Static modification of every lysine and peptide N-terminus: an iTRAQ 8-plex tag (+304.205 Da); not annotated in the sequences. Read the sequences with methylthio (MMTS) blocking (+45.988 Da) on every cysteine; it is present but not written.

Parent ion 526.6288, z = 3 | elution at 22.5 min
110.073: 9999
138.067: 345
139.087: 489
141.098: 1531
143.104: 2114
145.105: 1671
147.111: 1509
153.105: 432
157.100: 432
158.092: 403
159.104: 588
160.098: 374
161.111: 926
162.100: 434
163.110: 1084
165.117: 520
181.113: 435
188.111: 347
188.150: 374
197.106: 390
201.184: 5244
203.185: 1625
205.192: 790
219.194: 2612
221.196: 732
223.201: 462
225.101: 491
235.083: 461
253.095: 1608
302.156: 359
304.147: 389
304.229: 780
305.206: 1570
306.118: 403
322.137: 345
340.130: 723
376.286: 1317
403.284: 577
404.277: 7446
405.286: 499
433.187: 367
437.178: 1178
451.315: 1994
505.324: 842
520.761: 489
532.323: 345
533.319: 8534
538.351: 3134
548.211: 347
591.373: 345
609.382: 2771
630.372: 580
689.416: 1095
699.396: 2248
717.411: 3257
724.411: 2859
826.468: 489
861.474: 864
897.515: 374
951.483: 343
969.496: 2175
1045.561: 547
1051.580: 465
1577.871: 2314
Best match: VEPSHDASK [0.99]
Modifications: only the fixed ones | Chemical formula: C54[13C]14H112N18[15N]2O22 | Monoisotopic mass: 1576.8670 Da | Intensity explained: 59% | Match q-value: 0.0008 | Protein match: Filamin-A (FLNA, P21333) | Location: 866-874 | Order not shown by the fragments: none
Matched peaks: y1 451.315, y2 538.351, y3 609.382, y4 724.411, y5 861.474, y7 1045.561, b1 404.277, b2 533.319, b3 630.372, b4 717.411, b6 969.496, b7^2 520.761, y3-H2O 591.373, b4-H2O 699.396, b6-H2O 951.483, a1 376.286, a2 505.324, precursor 1577.871, int PSHD 437.178, immonium H 110.073

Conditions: Biological source: Homo sapiens. Proteins were digested with trypsin. What were the spectra measured on? TripleTOF 5600.